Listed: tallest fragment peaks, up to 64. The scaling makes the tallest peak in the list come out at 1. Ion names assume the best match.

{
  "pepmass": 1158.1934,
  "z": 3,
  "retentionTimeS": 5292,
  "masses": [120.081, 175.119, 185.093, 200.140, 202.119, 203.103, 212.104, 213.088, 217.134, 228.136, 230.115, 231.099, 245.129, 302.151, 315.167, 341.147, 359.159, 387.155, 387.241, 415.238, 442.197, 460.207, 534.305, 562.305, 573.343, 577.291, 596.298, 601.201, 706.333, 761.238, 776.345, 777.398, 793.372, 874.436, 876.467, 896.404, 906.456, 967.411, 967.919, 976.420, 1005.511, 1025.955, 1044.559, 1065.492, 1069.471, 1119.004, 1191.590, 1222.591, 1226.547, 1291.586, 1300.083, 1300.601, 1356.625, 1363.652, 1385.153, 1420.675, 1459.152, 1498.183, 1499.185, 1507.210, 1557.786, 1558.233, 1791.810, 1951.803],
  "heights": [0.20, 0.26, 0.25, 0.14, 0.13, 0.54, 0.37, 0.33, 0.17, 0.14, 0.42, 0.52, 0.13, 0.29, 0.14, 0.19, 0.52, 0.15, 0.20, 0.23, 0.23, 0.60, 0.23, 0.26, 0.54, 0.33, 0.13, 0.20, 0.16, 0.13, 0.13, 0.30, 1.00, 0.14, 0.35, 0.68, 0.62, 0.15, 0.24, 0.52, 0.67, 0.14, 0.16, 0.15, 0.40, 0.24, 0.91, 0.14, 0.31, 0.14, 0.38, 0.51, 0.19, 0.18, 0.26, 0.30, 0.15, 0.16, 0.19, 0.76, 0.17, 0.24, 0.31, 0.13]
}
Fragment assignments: y6 = 793.372; y10 = 1191.590; y27^2 = 1507.210; y16^2 = 896.404; y8 = 1005.511; y7 = 906.456; b4 = 460.207; a2 = 203.103; b2 = 231.099; y17^2 = 976.420; b3 = 359.159; int QT = 230.115; y19^2 = 1069.471; y23^2 = 1300.083; int PN = 212.104; y4 = 577.291; b2-18 = 213.088; y22^2 = 1226.547; y16 = 1791.810; y13 = 1420.675; int PFG = 302.151; int PFGLF = 562.305; y25^2 = 1385.153; y20^2 = 1119.004; y17-17^2 = 967.919; int PFGL = 415.238; b4-18 = 442.197; imm. F = 120.081; b3-18 = 341.147; y24^2 = 1356.625; y12 = 1363.652; int PF-28 = 217.134; y27-18^2 = 1498.183; y5 = 706.333; y17-18^2 = 967.411; int QV-28 = 200.140; int QV = 228.136; int SQV = 315.167; b8 = 874.436; y18^2 = 1025.955; y23-17^2 = 1291.586; y17 = 1951.803; int QT-28 = 202.119; y10^2 = 596.298; int PF = 245.129; y6-17 = 776.345
Ranking:
1) TEQTPFGLFSQVSVC[+57.0215]PNC[+57.0215]GGDGEVISENC[+57.0215]RK [confident]
PTMs: carbamidomethylation on C15, carbamidomethylation on C18 and carbamidomethylation on C29 | Calculated mass: 3471.5493 Da | Share of listed intensity explained: 78% | Cleavages seen: 20 of 30 | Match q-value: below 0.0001 | Precursor neutral mass: 3471.558 Da | Order taken from the database: T1-E2, P5-F6, S10-Q11, P16-C18, G20-D21, G22-E23, N28-K31

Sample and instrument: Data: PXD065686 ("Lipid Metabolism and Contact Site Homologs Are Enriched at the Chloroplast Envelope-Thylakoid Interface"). The sample material stems from Lathyrus oleraceus. Sample details: material: chloroplast membrane fraction; extract: sucrose gradient membrane fraction, in-gel tryptic digest. The peptides come from proteins digested with trypsin. The mass spectrometer used for acquisition was Orbitrap Eclipse.